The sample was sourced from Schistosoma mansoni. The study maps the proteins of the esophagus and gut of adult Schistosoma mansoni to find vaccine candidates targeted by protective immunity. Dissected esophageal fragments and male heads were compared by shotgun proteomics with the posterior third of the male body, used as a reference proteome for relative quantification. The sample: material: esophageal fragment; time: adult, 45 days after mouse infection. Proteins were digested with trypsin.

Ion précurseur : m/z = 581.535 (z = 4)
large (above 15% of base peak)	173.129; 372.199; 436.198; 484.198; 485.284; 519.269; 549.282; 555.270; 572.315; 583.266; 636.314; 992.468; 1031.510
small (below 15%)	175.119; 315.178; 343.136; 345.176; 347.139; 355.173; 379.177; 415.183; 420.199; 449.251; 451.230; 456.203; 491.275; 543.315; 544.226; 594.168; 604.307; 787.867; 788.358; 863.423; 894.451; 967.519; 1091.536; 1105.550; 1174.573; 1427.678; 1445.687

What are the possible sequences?
M(ox)AQHVPTLHPTSEELSIGGM(ox)R
Conf.: 99%

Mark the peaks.
372.20 [y(4)-64], 436.20 [y(4)], 572.32 [y(6)-64], 583.27 [b(5)], 1031.51 [b(9)], 485.28 [y(5)-64], 636.31 [y(6)], 549.28 [y(5)], 484.20 [b(4)], 519.27 [b(5)-64], 555.27 [a(5)], 894.45 [b(8)], 544.23 [int. PTSEE], 787.87 [b(14)^2], 449.25 [int. PTLH], 175.12 [y(1)], 347.14 [b(3)], 379.18 [y(3)], 315.18 [y(3)-64], 1445.69 [b(13)], 415.18 [int. PTSE], 1427.68 [b(13)-18], 456.20 [a(4)], 420.20 [b(4)-64]